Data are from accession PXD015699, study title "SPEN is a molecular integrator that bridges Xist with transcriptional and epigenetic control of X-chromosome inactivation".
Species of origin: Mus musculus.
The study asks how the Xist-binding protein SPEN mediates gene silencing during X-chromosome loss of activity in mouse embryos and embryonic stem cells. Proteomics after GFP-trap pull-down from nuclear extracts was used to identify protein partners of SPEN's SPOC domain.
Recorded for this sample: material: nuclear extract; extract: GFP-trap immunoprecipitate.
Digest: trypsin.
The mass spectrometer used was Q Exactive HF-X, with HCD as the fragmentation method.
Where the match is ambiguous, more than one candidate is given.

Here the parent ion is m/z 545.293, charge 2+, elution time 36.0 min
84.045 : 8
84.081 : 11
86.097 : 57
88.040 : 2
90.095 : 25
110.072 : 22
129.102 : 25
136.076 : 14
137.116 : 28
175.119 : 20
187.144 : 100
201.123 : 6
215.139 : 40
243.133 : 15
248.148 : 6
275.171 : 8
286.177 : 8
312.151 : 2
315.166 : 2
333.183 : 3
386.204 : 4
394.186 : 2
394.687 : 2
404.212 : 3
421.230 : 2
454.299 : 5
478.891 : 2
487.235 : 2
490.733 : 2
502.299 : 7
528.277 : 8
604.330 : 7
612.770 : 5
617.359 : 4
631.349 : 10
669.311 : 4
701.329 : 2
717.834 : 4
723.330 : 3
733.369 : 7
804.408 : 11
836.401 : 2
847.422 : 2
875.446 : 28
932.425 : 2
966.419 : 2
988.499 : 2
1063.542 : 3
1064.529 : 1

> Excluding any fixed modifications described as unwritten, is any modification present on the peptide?
No, none.

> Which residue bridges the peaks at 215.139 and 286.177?
Difference 71.038, in line with alanine (A) (residue mass 71.037).

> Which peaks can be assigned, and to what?
275.171 y2, 404.212 y3, 604.330 y5, 733.369 y6, 804.408 y7, 875.446 y8, 215.139 b2, 286.177 b3, 129.102 y1-H2O, 386.204 y3-H2O, 187.144 a2, 201.123 int SL, 243.133 int LE, 84.045 Imm-E-H2O, 84.081 Imm-K-NH3, 86.097 Imm-L/I

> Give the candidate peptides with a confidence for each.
{"TLAAESLEQK": "confident, 99%"}

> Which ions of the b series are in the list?
b2 and b3.

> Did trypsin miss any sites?
None were missed.

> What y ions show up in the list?
y2, y3, y5, y6, y7 and y8.

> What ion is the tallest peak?
Ion a2 is the peak at m/z 187.144: the first 2 residues (TL), charge 1+, minus CO.